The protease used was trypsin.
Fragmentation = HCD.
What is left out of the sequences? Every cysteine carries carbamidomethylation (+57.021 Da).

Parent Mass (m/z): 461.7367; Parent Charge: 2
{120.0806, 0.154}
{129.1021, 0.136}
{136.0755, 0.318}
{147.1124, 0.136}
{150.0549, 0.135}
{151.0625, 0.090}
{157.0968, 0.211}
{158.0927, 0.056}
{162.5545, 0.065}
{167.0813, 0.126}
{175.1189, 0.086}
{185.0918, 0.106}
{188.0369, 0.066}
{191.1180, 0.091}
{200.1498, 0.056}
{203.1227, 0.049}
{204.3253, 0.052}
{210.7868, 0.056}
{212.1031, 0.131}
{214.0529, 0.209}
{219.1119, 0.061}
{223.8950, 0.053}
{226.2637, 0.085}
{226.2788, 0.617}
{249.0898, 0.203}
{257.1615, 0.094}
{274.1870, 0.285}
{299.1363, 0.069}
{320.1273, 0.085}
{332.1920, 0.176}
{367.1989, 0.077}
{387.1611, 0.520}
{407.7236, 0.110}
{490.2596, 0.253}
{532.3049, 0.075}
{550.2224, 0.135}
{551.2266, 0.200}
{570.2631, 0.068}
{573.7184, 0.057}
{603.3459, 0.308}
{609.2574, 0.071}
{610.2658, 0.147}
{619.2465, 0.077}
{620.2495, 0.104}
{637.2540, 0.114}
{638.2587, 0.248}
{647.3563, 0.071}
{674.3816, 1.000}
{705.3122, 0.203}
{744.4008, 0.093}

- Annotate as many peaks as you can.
  * 175.1189 = y1
* 274.1870 = y2
* 490.2596 = y4
* 603.3459 = y5
* 674.3816 = y6
* 249.0898 = b2
* 320.1273 = b3
* 158.0927 = y1-NH3
* 257.1615 = y2-NH3
* 185.0918 = b2-CH4SO

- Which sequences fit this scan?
  #1 TM(ox)ALSEVR | 98%

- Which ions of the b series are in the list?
  b2 and b3.

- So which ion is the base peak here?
  The signal at m/z 674.3816 is annotated y6: the last 6 residues (ALSEVR), charge 1+.

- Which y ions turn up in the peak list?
  y1, y2, y4, y5 and y6.

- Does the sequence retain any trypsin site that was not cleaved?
  Count: 0.